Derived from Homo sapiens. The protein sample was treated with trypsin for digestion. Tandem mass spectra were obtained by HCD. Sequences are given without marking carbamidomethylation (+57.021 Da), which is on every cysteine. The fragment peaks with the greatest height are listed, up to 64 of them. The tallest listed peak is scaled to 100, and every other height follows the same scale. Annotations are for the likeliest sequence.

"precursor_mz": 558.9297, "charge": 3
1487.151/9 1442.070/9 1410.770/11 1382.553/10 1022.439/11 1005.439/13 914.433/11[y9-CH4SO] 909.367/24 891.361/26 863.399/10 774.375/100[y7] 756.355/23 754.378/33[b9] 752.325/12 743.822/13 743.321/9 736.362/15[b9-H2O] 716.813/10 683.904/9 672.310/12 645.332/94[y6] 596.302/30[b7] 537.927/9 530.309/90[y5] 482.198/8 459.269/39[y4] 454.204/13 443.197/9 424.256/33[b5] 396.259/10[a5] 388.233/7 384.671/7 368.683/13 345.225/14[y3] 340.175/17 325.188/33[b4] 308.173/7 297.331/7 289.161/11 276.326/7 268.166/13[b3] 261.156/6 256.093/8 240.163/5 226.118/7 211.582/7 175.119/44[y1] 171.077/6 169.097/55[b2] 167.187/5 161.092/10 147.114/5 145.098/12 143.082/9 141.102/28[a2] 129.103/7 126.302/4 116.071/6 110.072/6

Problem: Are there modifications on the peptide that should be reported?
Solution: Yes. The peptide carries the following: oxidation on M10.

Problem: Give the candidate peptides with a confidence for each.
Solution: PAVGVGDTGM[+15.9949]EDANAVR
How sure: 99%

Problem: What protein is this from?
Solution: Sialic acid-binding Ig-like lectin 12 (SIGLEC12, Q96PQ1), residues 512 to 528.

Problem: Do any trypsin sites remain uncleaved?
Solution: The peptide contains none.

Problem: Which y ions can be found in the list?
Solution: y1, y3, y4, y5, y6 and y7.